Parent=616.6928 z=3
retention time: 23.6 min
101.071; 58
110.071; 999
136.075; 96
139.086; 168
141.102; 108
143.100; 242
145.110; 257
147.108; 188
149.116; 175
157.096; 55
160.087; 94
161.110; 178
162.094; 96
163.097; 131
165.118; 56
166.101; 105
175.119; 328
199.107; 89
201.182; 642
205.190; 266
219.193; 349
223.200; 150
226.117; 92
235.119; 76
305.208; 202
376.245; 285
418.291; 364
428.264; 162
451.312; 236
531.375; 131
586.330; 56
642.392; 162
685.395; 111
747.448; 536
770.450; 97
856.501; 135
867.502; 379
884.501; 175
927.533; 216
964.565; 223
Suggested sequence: [+304.2054]-LITDHPPQLTPGVR (99%)
Elemental formula: C76[13C]7H138N23[15N]O23; Theoretical neutral mass: 1847.0572 Da; Intensity explained: 46%; Protein's organism: Acanthochromis polyacanthus; Neutral mass: 1847.057 Da; Residues whose order the peaks leave open: T3-D4, L9-T10, P11-V13
Assignments:
ion	m/z
imm. Q	101.071
imm. H	110.071
internal-GV	157.096
y1	175.119
internal-TP	199.107
internal-PQ	226.117
internal-HP	235.119
b1	418.291
y4	428.264
b2	531.375
y6	642.392
b4	747.448
y7	770.450
y8	867.502
b5	884.501
y9	964.565

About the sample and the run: Organism of origin: Acanthochromis polyacanthus. The sample: material: whole brain; time: juvenile, 5 weeks old; extract: protein, tryptic peptides, SCX fractionated; mixed channels: control and elevated CO2 (short-term, long-term, inter-generational) for sensitive and tolerant parental phenotypes. Enzymatic digestion was performed using trypsin. Recorded on Q Exactive HF.